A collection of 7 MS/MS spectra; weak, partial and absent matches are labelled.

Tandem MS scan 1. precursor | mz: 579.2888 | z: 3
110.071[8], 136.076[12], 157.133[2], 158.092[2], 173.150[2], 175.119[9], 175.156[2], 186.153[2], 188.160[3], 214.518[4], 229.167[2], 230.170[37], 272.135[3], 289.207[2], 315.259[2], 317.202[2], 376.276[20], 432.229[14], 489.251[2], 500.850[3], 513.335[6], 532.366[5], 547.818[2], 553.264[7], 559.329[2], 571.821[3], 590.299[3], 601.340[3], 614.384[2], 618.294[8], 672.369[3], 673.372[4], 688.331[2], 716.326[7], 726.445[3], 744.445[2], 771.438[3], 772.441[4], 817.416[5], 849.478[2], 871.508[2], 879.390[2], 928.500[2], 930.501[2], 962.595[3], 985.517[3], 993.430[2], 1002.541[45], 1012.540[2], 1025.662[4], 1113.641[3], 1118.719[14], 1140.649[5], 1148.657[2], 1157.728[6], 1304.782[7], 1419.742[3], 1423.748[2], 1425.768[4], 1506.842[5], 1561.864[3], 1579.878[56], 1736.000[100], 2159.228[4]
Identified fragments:
110.07  imm. H
136.08  imm. Y
230.17  tag ion
376.28  y1+
513.34  y2+
553.26  b2+
614.38  y3+
688.33  a3+
716.33  b3+
879.39  b4+
993.43  b5+
Shortlist:
1. (+229.16)-YC(+57.02)YYNETHK(+229.16) [strong]

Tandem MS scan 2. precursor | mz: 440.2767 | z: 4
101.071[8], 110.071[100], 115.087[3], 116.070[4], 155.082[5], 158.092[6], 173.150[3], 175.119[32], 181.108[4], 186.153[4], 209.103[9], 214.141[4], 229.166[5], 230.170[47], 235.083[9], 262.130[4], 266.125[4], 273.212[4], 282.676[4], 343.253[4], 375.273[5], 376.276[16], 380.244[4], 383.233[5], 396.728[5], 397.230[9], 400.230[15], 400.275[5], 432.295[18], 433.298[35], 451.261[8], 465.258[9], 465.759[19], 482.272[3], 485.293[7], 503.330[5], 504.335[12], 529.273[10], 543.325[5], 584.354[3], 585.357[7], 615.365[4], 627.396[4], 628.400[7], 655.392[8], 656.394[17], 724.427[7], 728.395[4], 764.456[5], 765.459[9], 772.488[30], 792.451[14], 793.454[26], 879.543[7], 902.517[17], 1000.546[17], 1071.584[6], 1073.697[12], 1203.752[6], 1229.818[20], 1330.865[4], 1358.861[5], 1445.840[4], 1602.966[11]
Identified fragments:
101.07  imm. Q
158.09  y1-NH3+
175.12  y1+
230.17  tag ion
273.21  a1+
400.23  y3+
529.27  y4+
879.54  precursor++
1229.82  b5+
1330.87  a6+
1358.86  b6+
Shortlist:
1. (+229.16)-AK(+229.16)VK(+229.16)DEPQR [strong]

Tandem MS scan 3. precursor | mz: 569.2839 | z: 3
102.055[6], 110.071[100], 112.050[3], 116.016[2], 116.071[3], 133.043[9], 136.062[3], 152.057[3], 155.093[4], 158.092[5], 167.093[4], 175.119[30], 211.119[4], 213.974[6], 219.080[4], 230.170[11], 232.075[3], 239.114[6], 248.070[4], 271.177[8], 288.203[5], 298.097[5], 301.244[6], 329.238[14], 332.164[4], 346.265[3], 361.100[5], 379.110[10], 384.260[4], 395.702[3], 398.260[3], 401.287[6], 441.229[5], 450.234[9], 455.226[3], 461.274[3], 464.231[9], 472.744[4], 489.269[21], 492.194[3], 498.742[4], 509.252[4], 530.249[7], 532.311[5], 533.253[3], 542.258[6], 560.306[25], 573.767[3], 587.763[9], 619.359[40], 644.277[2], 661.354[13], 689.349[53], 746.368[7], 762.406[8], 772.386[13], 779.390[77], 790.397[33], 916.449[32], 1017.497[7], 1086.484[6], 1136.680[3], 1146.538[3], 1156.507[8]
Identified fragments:
102.06  imm. E
110.07  imm. H
133.04  imm. C(cam)
158.09  y1-NH3+
175.12  y1+
211.12  TH-CO internal
219.08  SM internal
230.17  tag ion
232.08  C(+57.02)A internal
239.11  TH internal
248.07  C(+57.02)S internal
271.18  y2-NH3+
288.20  y2+
298.10  HC(+57.02) internal
301.24  a1+
329.24  b1+
332.16  SML internal
361.10  C(+57.02)SM-H2O internal
379.11  C(+57.02)SM internal
384.26  y3-NH3+
401.29  y3+
455.23  b6-H2O++
461.27  a2+
464.23  b6++
489.27  b2+
492.19  C(+57.02)SML internal
509.25  y8++
532.31  a3+
560.31  b3+
573.77  y9++
587.76  b8++
619.36  y5+
644.28  b9-H2O++
661.35  a4+
689.35  b4+
762.41  a5+
772.39  b5-H2O+
779.39  y6+
790.40  b5+
916.45  y7+
1017.50  y8+
1146.54  y9+
1156.51  b8-H2O+
Shortlist:
1. (+229.16)-VC(+57.02)AETHC(+57.02)SMLLR [very strong]

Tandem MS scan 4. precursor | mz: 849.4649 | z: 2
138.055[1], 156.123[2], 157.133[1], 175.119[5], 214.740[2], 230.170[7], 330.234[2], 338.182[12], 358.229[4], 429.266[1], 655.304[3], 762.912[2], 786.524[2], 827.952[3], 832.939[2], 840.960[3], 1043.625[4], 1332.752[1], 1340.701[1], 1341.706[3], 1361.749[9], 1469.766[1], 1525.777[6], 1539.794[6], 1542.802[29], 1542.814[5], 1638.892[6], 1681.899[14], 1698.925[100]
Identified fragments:
175.12  y1+
230.17  tag ion
330.23  a1+
338.18  y2+
358.23  b1+
429.27  b2+
655.30  y5+
786.52  b3+
1043.63  b5+
1340.70  y9+
Shortlist:
1. (+229.16)-QAK(+229.16)QESTEYR [very strong]

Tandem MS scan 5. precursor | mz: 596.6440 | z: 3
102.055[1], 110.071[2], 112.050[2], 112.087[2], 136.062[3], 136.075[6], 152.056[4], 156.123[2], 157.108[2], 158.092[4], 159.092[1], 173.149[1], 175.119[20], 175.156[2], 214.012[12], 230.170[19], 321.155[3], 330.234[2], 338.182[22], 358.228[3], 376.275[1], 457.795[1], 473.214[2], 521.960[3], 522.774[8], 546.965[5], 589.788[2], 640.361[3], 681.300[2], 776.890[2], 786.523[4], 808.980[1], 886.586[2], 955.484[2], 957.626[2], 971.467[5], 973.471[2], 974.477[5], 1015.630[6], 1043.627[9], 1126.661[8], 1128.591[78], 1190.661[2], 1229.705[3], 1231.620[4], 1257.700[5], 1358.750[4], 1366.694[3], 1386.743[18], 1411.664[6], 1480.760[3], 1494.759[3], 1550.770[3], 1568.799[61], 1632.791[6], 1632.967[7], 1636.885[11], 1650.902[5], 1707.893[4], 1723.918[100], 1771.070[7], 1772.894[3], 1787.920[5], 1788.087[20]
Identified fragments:
102.06  imm. E
112.09  imm. R-NH3
136.08  imm. Y
157.11  y1-H2O+
158.09  y1-NH3+
175.12  y1+
230.17  tag ion
321.16  y2-NH3+
330.23  a1+
338.18  y2+
358.23  b1+
457.80  b4++
681.30  y5-CH4SO+
786.52  b3+
1015.63  a5+
1043.63  b5+
1126.66  b6-CH4SO+
1190.66  b6+
1257.70  b7-CH4SO+
1366.69  y9-CH4SO+
1386.74  b8-CH4SO+
1787.92  precursor+
Shortlist:
1. (+229.16)-QAK(+229.16)QEM(+15.99)MEYR [moderate]
2. (+229.16)-QAK(+229.16)QEMM(+15.99)EYR [very weak]
The site of the modification is ambiguous.

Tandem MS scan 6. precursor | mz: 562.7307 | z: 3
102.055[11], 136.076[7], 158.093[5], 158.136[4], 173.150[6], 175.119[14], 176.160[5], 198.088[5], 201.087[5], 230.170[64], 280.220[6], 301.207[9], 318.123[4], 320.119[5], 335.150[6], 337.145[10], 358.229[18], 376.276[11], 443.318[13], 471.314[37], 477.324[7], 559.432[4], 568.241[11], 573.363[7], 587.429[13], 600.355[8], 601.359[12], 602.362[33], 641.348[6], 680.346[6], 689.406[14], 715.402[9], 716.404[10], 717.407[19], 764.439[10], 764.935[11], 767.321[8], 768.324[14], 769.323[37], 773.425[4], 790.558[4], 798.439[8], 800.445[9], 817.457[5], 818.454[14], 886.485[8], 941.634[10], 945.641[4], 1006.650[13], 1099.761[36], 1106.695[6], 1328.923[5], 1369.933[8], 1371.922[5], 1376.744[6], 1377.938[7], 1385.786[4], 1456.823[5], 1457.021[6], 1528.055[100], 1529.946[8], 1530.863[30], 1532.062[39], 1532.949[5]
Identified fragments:
230.17  tag ion
376.28  y1+
559.43  a1+
587.43  b1+
790.56  y3+
1099.76  y6+
Shortlist:
1. (+229.16)-K(+229.16)PLVGK(+229.16)K(+229.16) [strong]

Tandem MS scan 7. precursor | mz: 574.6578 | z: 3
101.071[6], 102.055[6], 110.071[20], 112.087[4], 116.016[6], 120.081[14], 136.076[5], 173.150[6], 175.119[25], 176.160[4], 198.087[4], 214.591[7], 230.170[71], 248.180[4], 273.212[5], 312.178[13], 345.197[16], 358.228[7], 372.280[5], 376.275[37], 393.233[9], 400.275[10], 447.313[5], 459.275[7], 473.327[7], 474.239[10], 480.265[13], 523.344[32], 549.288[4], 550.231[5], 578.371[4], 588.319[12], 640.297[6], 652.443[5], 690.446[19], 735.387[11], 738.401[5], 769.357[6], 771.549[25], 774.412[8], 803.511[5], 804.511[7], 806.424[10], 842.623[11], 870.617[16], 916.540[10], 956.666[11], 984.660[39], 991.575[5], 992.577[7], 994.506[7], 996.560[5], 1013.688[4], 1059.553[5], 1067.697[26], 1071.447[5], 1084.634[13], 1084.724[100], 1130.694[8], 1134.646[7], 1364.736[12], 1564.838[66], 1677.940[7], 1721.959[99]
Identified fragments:
101.07  imm. Q
102.06  imm. E
112.09  imm. R-NH3
120.08  imm. F
175.12  y1+
230.17  tag ion
358.23  b1+
459.28  b2+
588.32  b3+
690.45  y4+
735.39  b4+
806.42  b5+
916.54  y6+
1134.65  y8+
1364.74  y10+
1721.96  precursor+
Shortlist:
1. (+229.16)-QTEFAPETGK(+229.16)R [strong]

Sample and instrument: The sample was prepared from Homo sapiens. The enzyme used for digestion was trypsin. Data acquired on Q Exactive HF-X. Fragment m/z values are singly charged equivalents where a charge could be assigned, and as recorded otherwise.